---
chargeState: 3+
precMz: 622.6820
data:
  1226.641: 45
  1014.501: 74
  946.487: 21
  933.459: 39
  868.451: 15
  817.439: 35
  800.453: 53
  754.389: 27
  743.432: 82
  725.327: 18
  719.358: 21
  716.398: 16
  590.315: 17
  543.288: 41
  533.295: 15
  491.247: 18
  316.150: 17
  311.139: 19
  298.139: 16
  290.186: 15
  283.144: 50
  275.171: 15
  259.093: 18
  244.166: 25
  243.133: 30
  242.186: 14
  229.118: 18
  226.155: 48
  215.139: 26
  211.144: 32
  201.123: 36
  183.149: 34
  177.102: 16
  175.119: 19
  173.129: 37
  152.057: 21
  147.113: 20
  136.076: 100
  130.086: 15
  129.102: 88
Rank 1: (+57.02)-TPDKLQQAALPIVSEAK
Estimated confidence: 30%
Observed mass: 1865.024 Da
Matched peaks: 147.113 = y1+, 533.295 = y5+, 743.432 = y7+, 868.451 = b7+, 129.102 = y1-H2O+, 130.086 = y1-NH3+, 201.123 = y2-NH3+

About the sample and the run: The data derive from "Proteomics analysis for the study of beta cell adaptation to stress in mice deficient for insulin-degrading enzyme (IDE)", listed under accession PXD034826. Taxon: Mus musculus. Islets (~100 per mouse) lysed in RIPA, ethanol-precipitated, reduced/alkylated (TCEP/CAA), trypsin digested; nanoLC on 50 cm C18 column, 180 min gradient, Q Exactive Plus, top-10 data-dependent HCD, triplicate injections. Sample details: strain: NOD; material: pancreatic islets. The digesting enzyme was trypsin. Note that fragments of known charge are reported as if singly charged.